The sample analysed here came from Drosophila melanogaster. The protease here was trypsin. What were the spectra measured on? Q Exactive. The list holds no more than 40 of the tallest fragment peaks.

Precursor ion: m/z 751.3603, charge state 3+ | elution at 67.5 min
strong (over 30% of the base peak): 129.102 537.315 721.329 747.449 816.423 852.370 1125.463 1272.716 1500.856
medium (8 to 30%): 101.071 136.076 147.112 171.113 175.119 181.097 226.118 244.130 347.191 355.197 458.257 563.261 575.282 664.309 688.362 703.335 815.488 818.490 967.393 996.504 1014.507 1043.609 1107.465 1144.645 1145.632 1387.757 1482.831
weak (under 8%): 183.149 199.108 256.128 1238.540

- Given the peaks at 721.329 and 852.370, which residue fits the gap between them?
  The gap is 131.041, which matches methionine (M), residue mass 131.040.

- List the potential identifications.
  IPSAVGYQPTLGTDMGTMQER, probability 0.99

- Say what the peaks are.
  - 101.071: imm(Q)
- 136.076: imm(Y)
- 175.119: y1
- 183.149: a2
- 256.128: internal PSA
- 355.197: internal PSAV
- 563.261: y4
- 575.282: internal PSAVGY
- 664.309: y5
- 688.362: b7
- 721.329: y6
- 816.423: b8
- 852.370: y7
- 967.393: y8
- 996.504: b10-18
- 1014.507: b10
- 1107.465: y10-18
- 1125.463: y10
- 1238.540: y11

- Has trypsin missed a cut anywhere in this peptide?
  Missed cleavages: none.